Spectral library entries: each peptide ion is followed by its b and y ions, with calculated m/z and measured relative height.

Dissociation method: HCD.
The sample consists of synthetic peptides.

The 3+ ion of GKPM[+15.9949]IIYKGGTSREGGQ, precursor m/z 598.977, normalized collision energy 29
147.076	5	y(1)
186.124	30	b(2)
283.176	1	b(3)
410.225	1	b(7)²⁺
424.696	1	y(9)²⁺
474.273	1	b(8)²⁺
488.744	8	y(10)²⁺
502.784	1	b(9)²⁺
543.296	2	b(5)
546.263	1	y(5)
626.818	6	y(12)²⁺
633.295	4	y(6)
656.380	4	b(6)
683.360	10	y(13)²⁺
734.343	2	y(7)
756.877	9	y(14)²⁺
791.364	7	y(8)
805.404	100	y(15)²⁺
819.443	6	b(7)
824.927	1	b(16)²⁺
848.386	37	y(9)
947.538	2	b(8)
976.481	6	y(10)
1139.544	7	y(11)
1252.628	2	y(12)
1365.712	2	y(13)

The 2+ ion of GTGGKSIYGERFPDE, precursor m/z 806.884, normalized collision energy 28
148.060	6	y(1)
159.076	4	b(2)
216.098	2	b(3)
263.087	3	y(2)
273.119	10	b(4)
360.140	36	y(3)
401.214	26	b(5)
488.246	27	b(6)
507.209	14	y(4)
553.783	7	b(11)²⁺
601.330	30	b(7)
627.317	13	b(12)²⁺
663.310	27	y(5)
670.828	18	y(11)²⁺
675.844	7	b(13)²⁺
699.338	14	y(12)²⁺
727.849	45	y(13)²⁺
733.357	82	b(14)²⁺
764.394	21	b(8)
778.373	13	y(14)²⁺
792.352	9	y(6)
821.415	4	b(9)
849.374	67	y(7)
950.458	6	b(10)
1012.437	99	y(8)
1106.559	9	b(11)
1125.521	35	y(9)
1212.553	100	y(10)
1253.627	13	b(12)
1340.648	4	y(11)
1397.670	2	y(12)
1454.691	4	y(13)

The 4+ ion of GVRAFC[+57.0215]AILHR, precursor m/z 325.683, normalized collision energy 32
156.593	6	y(2)²⁺
157.097	5	b(2)
175.119	62	y(1)
213.135	8	y(3)²⁺
269.677	7	y(4)²⁺
305.195	4	y(5)²⁺
312.178	49	y(2)
313.198	32	b(3)
384.235	13	b(4)
425.262	100	y(3)
531.304	8	b(5)
538.346	49	y(4)
609.383	22	y(5)
769.414	3	y(6)

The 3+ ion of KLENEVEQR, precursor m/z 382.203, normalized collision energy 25
175.119	8	y(1)
216.614	1	y(3)²⁺
242.186	3	b(2)
266.148	3	y(4)²⁺
303.178	28	y(2)
307.661	2	b(5)²⁺
371.229	6	b(3)
432.220	100	y(3)
485.272	10	b(4)
531.289	20	y(4)
614.314	51	b(5)
660.331	1	y(5)
713.383	3	b(6)

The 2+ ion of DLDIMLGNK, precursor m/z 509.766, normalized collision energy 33
147.113	33	y(1)
229.118	62	b(2)
261.156	17	y(2)
318.177	44	y(3)
344.145	49	b(3)
431.261	28	y(4)
562.302	55	y(5)
675.386	34	y(6)
790.413	100	y(7)

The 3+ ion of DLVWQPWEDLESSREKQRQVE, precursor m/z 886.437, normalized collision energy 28
148.060	3	y(1)
229.118	24	b(2)
328.187	16	b(3)
514.266	6	b(4)
623.829	1	y(10)²⁺
642.325	2	b(5)
744.892	6	y(12)²⁺
802.405	3	y(13)²⁺
866.927	2	y(14)²⁺
959.966	3	y(15)²⁺
999.981	3	b(16)²⁺
1008.493	100	y(16)²⁺
1064.011	12	b(17)²⁺
1072.522	17	y(17)²⁺
1165.562	27	y(18)²⁺
1215.096	4	y(19)²⁺

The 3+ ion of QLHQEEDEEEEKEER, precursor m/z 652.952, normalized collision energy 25
175.119	12	y(1)
242.150	13	b(2)
281.153	10	y(4)²⁺
304.162	36	y(2)
345.674	10	y(5)²⁺
379.209	18	b(3)
410.196	14	y(6)²⁺
433.204	11	y(3)
474.717	24	y(7)²⁺
505.215	4	b(8)²⁺
539.238	37	y(8)²⁺
561.299	15	y(4)
569.736	3	b(9)²⁺
596.752	8	y(9)²⁺
634.257	3	b(10)²⁺
661.273	12	y(10)²⁺
690.342	15	y(5)
725.794	35	y(11)²⁺
765.353	4	b(6)
789.824	42	y(12)²⁺
819.384	11	y(6)
827.347	14	b(13)²⁺
858.353	100	y(13)²⁺
880.380	12	b(7)
891.869	7	b(14)²⁺
914.895	4	y(14)²⁺
948.427	7	y(7)
1009.422	6	b(8)
1138.465	5	b(9)
1267.507	3	b(10)
1396.550	5	b(11)

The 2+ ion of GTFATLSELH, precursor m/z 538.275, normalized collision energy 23
156.077	11	y(1)
159.076	12	b(2)
269.161	8	y(2)
306.145	17	b(3)
350.187	4	y(6)²⁺
377.182	27	b(4)
385.706	1	y(7)²⁺
398.203	10	y(3)
459.240	42	y(8)²⁺
478.230	13	b(5)
485.235	54	y(4)
509.764	3	y(9)²⁺
591.314	8	b(6)
598.320	50	y(5)
678.346	2	b(7)
699.367	100	y(6)
770.404	62	y(7)
917.473	25	y(8)
920.472	1	b(9)

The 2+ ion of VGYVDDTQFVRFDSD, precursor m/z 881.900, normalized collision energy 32
134.045	2	y(1)
157.097	9	b(2)
221.077	5	y(2)
320.160	96	b(3)
483.172	2	y(4)
534.256	7	b(5)
639.273	59	y(5)
649.283	4	b(6)
722.323	2	y(12)²⁺
738.342	29	y(6)
750.330	2	b(7)
878.389	2	b(8)
885.410	44	y(7)
1013.469	31	y(8)
1025.457	2	b(9)
1114.516	52	y(9)
1229.543	42	y(10)
1280.627	6	b(11)
1344.570	100	y(11)
1443.639	37	y(12)
1542.722	1	b(13)
1606.702	4	y(13)
1663.724	8	y(14)

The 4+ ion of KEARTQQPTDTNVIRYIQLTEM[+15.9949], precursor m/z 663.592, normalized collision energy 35
166.053	100	y(1)
258.145	2	b(2)
295.096	15	y(2)
357.698	3	b(6)²⁺
396.144	7	y(3)
421.728	14	b(7)²⁺
470.254	4	b(8)²⁺
485.283	2	b(4)
509.228	2	y(4)
520.778	5	b(9)²⁺
578.291	13	b(10)²⁺
580.311	9	b(15)³⁺
628.815	5	b(11)²⁺
634.666	17	b(16)³⁺
672.360	13	b(17)³⁺
685.837	10	b(12)²⁺
714.389	7	b(6)
715.047	16	b(18)³⁺
735.371	7	b(13)²⁺
791.913	2	b(14)²⁺
842.448	15	b(7)
869.963	6	b(15)²⁺
951.495	9	b(16)²⁺
1008.037	20	b(17)²⁺
1072.066	28	b(18)²⁺
1128.608	5	b(19)²⁺
1155.575	4	b(10)

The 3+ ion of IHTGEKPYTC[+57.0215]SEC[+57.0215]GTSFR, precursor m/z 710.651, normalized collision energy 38
175.119	42	y(1)
251.150	100	b(2)
322.187	10	y(2)
352.198	7	b(3)
409.219	9	y(3)
510.267	8	y(4)
567.289	31	y(5)
727.319	52	y(6)
732.798	6	y(12)²⁺
796.845	10	y(13)²⁺
856.362	27	y(7)
943.394	45	y(8)
1103.424	32	y(9)
1204.472	46	y(10)
1367.536	17	y(11)
1464.588	78	y(12)

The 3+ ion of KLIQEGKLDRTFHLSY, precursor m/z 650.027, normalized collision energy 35
178.139	3	b(3)²⁺
182.081	100	y(1)
242.186	25	b(2)
269.113	89	y(2)
355.270	20	b(3)
382.197	5	y(3)
462.240	3	y(7)²⁺
483.329	3	b(4)
519.256	12	y(4)
640.343	6	y(10)²⁺
666.325	4	y(5)
668.854	9	y(11)²⁺
715.412	17	b(12)²⁺
733.375	7	y(12)²⁺
783.941	76	b(13)²⁺
797.405	7	y(13)²⁺
853.947	14	y(14)²⁺
910.489	10	y(15)²⁺
923.473	6	y(7)
1038.500	6	y(8)
1151.584	7	y(9)
1336.701	4	y(11)

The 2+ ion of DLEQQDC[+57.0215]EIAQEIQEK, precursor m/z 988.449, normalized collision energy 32
147.113	11	y(1)
229.118	46	b(2)
276.155	19	y(2)
358.161	29	b(3)
404.214	38	y(3)
486.219	14	b(4)
517.298	48	y(4)
614.278	9	b(5)
646.341	44	y(5)
729.305	7	b(6)
774.399	34	y(6)
845.436	100	y(7)
889.336	3	b(7)
958.520	39	y(8)
1018.378	7	b(8)
1087.563	19	y(9)
1131.462	4	b(9)
1247.594	32	y(10)
1362.621	51	y(11)
1459.601	2	b(12)
1490.679	19	y(12)
1618.738	4	y(13)